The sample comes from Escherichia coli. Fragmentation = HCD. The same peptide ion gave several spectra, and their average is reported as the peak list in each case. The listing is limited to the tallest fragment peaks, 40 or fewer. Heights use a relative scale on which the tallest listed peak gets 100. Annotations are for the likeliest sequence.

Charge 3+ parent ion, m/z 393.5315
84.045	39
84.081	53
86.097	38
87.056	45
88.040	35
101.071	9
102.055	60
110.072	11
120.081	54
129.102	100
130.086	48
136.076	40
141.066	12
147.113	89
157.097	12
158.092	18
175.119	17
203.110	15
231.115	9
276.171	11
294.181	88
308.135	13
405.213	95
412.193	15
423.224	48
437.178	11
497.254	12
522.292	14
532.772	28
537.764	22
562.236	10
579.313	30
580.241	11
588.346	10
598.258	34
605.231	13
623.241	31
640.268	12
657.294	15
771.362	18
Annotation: 84.045 is imm. E-H2O; 84.081 is imm. K-NH3; 87.056 is a(1); 102.055 is imm. E; 120.081 is imm. F; 129.102 is y(1)-H2O; 130.086 is y(1)-NH3; 147.113 is y(1); 157.097 is int. GV; 158.092 is a(2); 203.110 is y(3)-H2O 2+; 276.171 is y(2)-H2O; 294.181 is y(2); 405.213 is y(3)-H2O; 423.224 is y(3); 497.254 is y(8) 2+; 522.292 is y(4); 532.772 is y(9) 2+; 579.313 is y(5); 640.268 is b(6)-NH3; 657.294 is b(6)
Top hit: NAREEGVEFK, probability 0.99
Formula: C50H79N15O18 | Explained intensity: 71% | Backbone bonds with an ion: 7 of 9